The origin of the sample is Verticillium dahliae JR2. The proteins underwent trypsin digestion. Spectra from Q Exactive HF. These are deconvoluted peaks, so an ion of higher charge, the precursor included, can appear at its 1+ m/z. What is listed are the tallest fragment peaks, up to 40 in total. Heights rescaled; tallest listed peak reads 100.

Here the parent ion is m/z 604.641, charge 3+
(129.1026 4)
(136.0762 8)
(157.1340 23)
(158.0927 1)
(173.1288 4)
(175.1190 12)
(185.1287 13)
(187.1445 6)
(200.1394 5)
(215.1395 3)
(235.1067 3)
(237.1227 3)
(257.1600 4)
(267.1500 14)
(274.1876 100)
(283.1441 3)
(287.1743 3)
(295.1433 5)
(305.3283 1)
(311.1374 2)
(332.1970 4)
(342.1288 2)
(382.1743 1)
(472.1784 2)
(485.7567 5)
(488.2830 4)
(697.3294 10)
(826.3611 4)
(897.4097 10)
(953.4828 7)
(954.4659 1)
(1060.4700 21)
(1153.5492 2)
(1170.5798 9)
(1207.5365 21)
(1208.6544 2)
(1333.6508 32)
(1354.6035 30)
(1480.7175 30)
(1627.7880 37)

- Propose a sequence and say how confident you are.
  ALFFYAEPNRDVDVR
Estimated probability: 99%

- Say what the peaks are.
  136.0762 [imm Y]; 157.1340 [a2]; 158.0927 [y1-NH3]; 175.1190 [y1]; 185.1287 [b2]; 235.1067 [int(YA)]; 257.1600 [y2-NH3]; 267.1500 [int(FF-CO)]; 274.1876 [y2]; 283.1441 [int(FY-CO)]; 295.1433 [int(FF)]; 311.1374 [int(FY)]; 332.1970 [b3]; 382.1743 [int(FYA)]; 485.7567 [y8++]; 488.2830 [y4]; 697.3294 [int(PNRDVD)]; 953.4828 [y8-NH3]; 1170.5798 [y10]; 1333.6508 [y11]; 1480.7175 [y12]; 1627.7880 [y13]

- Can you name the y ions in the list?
  y1, y2, y4, y8, y10, y11, y12 and y13.

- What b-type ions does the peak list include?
  b2 and b3.